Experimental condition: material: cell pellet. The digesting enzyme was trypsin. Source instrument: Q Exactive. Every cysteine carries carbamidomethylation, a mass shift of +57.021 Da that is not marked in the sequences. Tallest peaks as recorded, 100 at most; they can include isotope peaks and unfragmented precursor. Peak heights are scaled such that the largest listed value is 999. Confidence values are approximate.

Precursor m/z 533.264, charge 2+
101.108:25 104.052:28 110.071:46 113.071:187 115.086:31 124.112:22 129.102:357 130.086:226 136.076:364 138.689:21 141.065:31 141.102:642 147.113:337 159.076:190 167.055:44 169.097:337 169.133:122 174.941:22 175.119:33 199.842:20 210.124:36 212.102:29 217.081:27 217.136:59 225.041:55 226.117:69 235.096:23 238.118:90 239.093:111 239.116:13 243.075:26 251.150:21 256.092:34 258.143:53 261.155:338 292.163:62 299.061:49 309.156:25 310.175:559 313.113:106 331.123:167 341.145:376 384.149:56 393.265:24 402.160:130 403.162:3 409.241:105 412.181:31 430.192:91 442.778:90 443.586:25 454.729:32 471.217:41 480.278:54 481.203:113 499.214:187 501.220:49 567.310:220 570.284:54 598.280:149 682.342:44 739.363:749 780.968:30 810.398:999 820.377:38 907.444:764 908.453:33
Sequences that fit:
- GTPAGDSAVYK, confident
PTMs: none; Formula: C46H72N12O17; Explained intensity: 76%; Bonds covered: 9 of 10; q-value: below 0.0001; Protein match: AMP-dependent synthetase/ligase domain-containing protein (HMPREF9195_02196, A0AA87NNZ4); Residues: 526-536
Marked peaks:
101.11 K immonium
129.10 y1-H2O
130.09 y1-NH3
136.08 Y immonium
141.07 b2-H2O
141.10 int. PA-CO
147.11 y1
159.08 b2
169.10 int. PA
226.12 int. PAG
238.12 b3-H2O
258.14 int. SAV
292.16 y2-H2O
309.16 b4-H2O
310.18 y2
331.12 int. AGDS
341.15 int. PAGD
409.24 y3
471.22 a6
480.28 y4
481.20 b6-H2O
499.21 b6
567.31 y5
682.34 y6
739.36 y7
810.40 y8
907.44 y9
908.45 y9 iso1